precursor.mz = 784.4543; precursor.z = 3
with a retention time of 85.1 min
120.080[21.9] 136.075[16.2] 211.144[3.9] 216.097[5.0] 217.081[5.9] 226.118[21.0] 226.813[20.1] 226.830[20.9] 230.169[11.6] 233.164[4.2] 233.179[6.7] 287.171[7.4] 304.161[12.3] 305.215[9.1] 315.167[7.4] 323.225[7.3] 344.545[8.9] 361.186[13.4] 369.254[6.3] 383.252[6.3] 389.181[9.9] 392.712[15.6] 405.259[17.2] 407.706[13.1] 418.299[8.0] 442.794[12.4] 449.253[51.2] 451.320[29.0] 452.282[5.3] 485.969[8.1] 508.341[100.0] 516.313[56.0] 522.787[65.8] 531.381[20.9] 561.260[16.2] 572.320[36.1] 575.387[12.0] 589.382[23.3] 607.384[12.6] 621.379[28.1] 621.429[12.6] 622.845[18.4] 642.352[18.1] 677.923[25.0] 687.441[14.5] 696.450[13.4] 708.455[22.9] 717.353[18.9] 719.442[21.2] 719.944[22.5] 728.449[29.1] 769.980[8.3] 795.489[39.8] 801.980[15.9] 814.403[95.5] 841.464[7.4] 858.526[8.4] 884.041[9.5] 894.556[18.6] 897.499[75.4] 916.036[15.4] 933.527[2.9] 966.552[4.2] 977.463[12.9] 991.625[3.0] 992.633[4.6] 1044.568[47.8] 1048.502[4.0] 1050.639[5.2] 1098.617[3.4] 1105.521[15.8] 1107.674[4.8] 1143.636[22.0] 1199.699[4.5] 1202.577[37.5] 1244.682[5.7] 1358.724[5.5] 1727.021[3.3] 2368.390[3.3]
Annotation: y1 +K[TMTpro] 451.320, y2 +G 508.341, y3 +L 621.429, y4 +S 708.455, y5 +S 795.489, y6 +V 894.556, y8 +GV 1050.639, y9 +G 1107.674, b5 897.499, b6 +F 1044.568, b7 +V 1143.636, b8 +T 1244.682, b10 +GG 1358.724, internal TGG 216.097, internal VTGG 315.167, immonium F 120.080, immonium Y 136.075, tag ion 305.215
Putative peptide: [TMTpro]-TTNYIFVTGGVVSSLGK[TMTpro] (prob. 0.99)
Theoretical neutral mass: 2350.3393 Da
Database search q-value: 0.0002
Residues the ladder does not order: T1-I5

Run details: The digesting enzyme was trypsin. The peptides were measured on Orbitrap Fusion Lumos.